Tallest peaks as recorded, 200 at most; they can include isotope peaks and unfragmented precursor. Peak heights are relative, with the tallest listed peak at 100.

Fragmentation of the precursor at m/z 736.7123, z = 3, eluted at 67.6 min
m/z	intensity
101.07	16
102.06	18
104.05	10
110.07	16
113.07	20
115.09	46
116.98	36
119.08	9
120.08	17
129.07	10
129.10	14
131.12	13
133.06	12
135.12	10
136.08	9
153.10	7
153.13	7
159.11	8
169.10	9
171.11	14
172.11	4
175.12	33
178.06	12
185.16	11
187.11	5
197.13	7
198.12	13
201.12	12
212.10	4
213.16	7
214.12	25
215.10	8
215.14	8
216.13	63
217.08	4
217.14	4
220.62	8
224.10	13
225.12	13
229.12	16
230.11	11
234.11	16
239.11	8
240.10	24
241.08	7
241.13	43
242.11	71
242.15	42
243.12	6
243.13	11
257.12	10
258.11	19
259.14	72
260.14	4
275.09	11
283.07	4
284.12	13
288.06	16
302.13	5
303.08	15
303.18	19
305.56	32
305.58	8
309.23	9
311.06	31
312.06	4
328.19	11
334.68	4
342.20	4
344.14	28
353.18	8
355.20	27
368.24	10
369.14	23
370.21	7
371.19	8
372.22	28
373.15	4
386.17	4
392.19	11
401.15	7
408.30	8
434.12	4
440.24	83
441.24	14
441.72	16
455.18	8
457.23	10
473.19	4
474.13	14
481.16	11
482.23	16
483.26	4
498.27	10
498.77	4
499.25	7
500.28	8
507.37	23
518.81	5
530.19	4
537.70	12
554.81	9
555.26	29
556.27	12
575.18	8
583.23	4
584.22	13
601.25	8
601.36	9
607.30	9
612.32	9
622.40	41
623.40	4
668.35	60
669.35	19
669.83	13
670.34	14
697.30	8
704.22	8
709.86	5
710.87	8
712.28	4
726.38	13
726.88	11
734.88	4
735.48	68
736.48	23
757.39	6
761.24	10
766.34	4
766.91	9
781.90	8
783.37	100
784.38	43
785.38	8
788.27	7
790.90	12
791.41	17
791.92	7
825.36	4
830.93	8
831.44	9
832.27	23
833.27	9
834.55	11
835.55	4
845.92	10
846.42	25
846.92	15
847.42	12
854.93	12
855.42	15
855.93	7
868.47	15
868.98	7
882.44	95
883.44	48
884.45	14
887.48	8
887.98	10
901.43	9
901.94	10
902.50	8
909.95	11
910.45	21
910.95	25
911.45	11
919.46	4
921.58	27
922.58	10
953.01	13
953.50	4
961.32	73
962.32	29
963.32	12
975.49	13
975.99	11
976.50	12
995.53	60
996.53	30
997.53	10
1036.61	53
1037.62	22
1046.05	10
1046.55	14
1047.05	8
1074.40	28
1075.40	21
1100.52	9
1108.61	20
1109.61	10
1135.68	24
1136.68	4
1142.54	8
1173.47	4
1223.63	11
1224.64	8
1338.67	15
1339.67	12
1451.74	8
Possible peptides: {"TR(cit)LQQELDDLLVDLDHQR": 0.90}
PTMs: citrullination on R2 | Theoretical neutral mass: 2207.1182 Da | Precursor mass error: -1.4 ppm | Explained intensity: 54% | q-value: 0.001 | Residues the ladder does not order: T1-R2
Assignments: y6 = 783.37, y7 = 882.44, y3 = 440.24, b2 = 259.14, b2-17 = 242.11, y8 = 995.53, y5 = 668.35, y7+i = 883.44, b2-18 = 241.13, y6+i = 784.38, int. LQ = 242.15, y1 = 175.12, y8+i = 996.53, y4 = 555.26, int. LDD = 344.14, b3 = 372.22, b3-17 = 355.20, y15-17(2+)+i = 910.95, y14-17(2+) = 846.42, int. QE-18 = 240.10, y15-17(2+) = 910.45, y9 = 1108.61, y2 = 303.18, y5+i = 669.35, int. QE = 258.11, Imm-E = 102.06, int. LD = 229.12, Imm-Q = 101.07, Imm-H = 110.07, y7(2+) = 441.72, y14-17(2+)+i = 846.92, y11 = 1338.67, y14(2+)+i = 855.42, y3+i = 441.24, y11(2+)+i = 670.34, y7+2i = 884.45, int. EL-18 = 225.12, y12(2+) = 726.38, y16(2+) = 975.49, y11(2+) = 669.83, int. LD-28 = 201.12, y11+i = 1339.67, y13(2+) = 790.90, y14(2+) = 854.93, y16(2+)+2i = 976.50, y14-17(2+)+2i = 847.42, y4+i = 556.27, int. EL = 243.13, y15-17(2+)+2i = 911.45, y15-18(2+) = 909.95, int. LVD = 328.19, y12(2+)+i = 726.88, int. QE-28 = 230.11, y10 = 1223.63, y16(2+)+i = 975.99, int. LV-28 = 185.16, y6(2+) = 392.19, int. QQ = 257.12, y14-18(2+) = 845.92, y8(2+) = 498.27, int. LDDL = 457.23, y8+2i = 997.53, y9+i = 1109.61, y10(2+) = 612.32, b9 = 1100.52, b10(2+) = 607.30, y9(2+) = 554.81, int. EL-28 = 215.14, y10+i = 1224.64, y12 = 1451.74, y6+2i = 785.38, y3(2+) = 220.62, int. QEL-18 = 353.18, int. QEL = 371.19, int. VD = 215.10, b4 = 500.28, y13-18(2+) = 781.90, int. LQQE = 499.25, int. LV = 213.16, int. LQQ = 370.21, b6 = 757.39, b2-17+i = 243.12, int. VD-28 = 187.11, b4-17 = 483.26, int. QQE = 386.17, y6-17 = 766.34, int. DLL = 342.20, y5(2+) = 334.68, int. ELDD = 473.19, b2+i = 260.14, y8(2+)+i = 498.77

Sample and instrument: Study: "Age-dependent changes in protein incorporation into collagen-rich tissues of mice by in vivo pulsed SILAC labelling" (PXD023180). The specimen is from Mus musculus. Conditions of this sample: treatment: pulsed SILAC heavy lysine diet. Proteins were proteolysed with trypsin. Precursor fragmentation: HCD.